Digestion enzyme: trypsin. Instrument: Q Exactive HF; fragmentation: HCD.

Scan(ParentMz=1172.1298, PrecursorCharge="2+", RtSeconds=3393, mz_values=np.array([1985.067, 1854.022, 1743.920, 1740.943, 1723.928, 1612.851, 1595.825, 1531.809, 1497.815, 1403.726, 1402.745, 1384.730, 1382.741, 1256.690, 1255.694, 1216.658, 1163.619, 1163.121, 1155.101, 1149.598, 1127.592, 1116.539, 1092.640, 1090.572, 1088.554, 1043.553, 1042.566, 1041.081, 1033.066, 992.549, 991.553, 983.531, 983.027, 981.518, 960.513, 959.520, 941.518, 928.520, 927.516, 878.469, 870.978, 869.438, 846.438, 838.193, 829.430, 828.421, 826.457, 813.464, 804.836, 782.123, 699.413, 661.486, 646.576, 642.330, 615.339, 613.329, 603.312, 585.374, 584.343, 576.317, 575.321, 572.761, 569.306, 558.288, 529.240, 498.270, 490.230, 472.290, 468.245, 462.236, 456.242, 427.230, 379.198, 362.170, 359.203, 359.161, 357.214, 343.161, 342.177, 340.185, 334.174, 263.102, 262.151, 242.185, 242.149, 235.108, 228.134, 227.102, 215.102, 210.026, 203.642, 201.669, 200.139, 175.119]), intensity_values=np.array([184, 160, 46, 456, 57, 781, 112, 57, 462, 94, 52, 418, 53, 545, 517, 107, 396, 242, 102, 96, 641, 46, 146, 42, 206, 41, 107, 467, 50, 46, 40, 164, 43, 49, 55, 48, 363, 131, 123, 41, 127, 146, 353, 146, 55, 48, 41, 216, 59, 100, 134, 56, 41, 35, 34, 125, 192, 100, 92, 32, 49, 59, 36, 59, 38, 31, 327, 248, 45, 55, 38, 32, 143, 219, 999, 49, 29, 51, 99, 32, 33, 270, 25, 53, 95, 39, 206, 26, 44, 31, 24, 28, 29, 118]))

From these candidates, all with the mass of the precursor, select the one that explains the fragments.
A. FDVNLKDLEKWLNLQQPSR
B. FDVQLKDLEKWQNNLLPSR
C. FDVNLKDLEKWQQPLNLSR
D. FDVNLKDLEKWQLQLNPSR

FDVQLKDLEKWQNNLLPSR, choice B. b and y ions matched: 8 for A, 29 for B, 7 for C and 8 for D.

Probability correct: 0.99
Assigned peaks: y1 = 175.119, y2 = 262.151, y3 = 359.203, y4 = 472.290, y5 = 585.374, y6 = 699.413, y7 = 813.464, y8 = 941.518, y9 = 1127.592, y10 = 1255.694, y11 = 1384.730, y12 = 1497.815, y13 = 1612.851, y14 = 1740.943, y14++ = 870.978, y15 = 1854.022, y15++ = 927.516, y16++ = 991.553, y17++ = 1041.081, b2 = 263.102, b3 = 362.170, b4 = 490.230, b5 = 603.312, b7 = 846.438, b8 = 959.520, b9 = 1088.554, b10 = 1216.658, b11 = 1402.745, b16 = 1985.067, y3-NH3 = 342.177, y13-NH3 = 1595.825, y14-NH3 = 1723.928, y16-NH3++ = 983.027, b7-H2O = 828.421, a2 = 235.108, a3 = 334.174, a4 = 462.236, a5 = 575.321, precursor-H2O++ = 1163.121, precursor-NH3++ = 1163.619, internal-VQ-CO = 200.139, internal-DV = 215.102, internal-VQ = 228.134, internal-QL = 242.149, internal-LK = 242.185, internal-DVQ = 343.161, internal-LKD = 357.214, y10 iso1 = 1256.690